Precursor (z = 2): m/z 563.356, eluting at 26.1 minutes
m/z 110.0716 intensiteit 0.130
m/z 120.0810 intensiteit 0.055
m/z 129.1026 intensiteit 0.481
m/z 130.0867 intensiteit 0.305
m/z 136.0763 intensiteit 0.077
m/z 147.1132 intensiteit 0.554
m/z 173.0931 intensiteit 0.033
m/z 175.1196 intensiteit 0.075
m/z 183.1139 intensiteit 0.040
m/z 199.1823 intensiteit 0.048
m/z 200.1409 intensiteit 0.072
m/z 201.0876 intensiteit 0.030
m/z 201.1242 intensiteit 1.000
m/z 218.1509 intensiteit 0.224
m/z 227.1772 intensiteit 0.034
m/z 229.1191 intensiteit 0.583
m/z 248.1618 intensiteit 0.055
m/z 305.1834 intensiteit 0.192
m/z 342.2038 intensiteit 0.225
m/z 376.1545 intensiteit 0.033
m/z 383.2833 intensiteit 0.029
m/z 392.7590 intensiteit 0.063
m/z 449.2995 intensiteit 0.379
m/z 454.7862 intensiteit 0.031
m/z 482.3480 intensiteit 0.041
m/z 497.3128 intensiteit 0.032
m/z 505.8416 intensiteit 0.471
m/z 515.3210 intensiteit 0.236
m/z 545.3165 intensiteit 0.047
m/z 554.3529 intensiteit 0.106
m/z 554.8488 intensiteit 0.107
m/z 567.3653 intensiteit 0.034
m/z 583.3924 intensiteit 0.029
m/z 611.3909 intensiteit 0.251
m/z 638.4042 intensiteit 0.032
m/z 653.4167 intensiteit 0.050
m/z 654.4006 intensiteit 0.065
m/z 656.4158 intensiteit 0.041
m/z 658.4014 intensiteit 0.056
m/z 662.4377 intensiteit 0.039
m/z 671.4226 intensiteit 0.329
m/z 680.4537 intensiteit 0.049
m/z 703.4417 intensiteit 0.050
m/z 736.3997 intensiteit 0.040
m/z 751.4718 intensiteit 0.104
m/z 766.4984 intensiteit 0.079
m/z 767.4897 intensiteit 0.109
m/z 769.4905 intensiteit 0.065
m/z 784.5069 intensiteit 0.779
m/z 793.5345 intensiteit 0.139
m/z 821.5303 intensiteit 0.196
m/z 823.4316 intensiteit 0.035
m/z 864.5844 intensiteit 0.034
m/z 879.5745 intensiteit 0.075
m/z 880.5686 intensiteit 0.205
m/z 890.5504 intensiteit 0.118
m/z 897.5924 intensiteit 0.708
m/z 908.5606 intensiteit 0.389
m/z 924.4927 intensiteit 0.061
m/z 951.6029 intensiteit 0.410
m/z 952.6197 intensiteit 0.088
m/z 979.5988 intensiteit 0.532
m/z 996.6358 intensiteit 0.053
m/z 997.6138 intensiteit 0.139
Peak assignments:
- 129.1026: y1-H2O
- 130.0867: y1-NH3
- 147.1132: y1
- 199.1823: int. LL-CO
- 200.1409: y2-H2O
- 201.1242: a2
- 218.1509: y2
- 227.1772: int. LL
- 229.1191: b2
- 305.1834: y3
- 342.2038: b3
- 392.7590: y7++
- 449.2995: y8++
- 454.7862: b8++
- 497.3128: y5-H2O
- 505.8416: y9++
- 515.3210: y5
- 554.3529: precursor-H2O++
- 583.3924: a5
- 611.3909: b5
- 653.4167: y6-H2O
- 654.4006: y6-NH3
- 671.4226: y6
- 766.4984: y7-H2O
- 784.5069: y7
- 793.5345: a7
- 821.5303: b7
- 879.5745: y8-H2O
- 880.5686: y8-NH3
- 890.5504: b8-H2O
- 897.5924: y8
- 908.5606: b8
- 951.6029: a9
- 979.5988: b9
Proposed peptide: DLLLRPLSAK
Reliability: 99%
Modifications: none | Chemical formula: C51H92N14O14 | Theoretical neutral mass: 1124.6917 Da | Share of listed intensity explained: 84% | Backbone bonds with an ion: 8 of 9 | Source protein: Thil AANH domain-containing protein (DVU_1091, Q72D39) | Organism: Nitratidesulfovibrio vulgaris

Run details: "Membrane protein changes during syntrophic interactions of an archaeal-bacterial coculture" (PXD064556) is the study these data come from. The study covers Nitratidesulfovibrio vulgaris str. Hildenborough and Methanococcus maripaludis S2. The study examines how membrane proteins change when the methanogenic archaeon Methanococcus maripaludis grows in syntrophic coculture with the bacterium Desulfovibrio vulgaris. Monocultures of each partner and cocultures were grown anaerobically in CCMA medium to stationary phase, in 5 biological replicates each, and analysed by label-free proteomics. Proteins were digested with trypsin. The measurements used Orbitrap Exploris 480 as the mass spectrometer and HCD for fragmentation.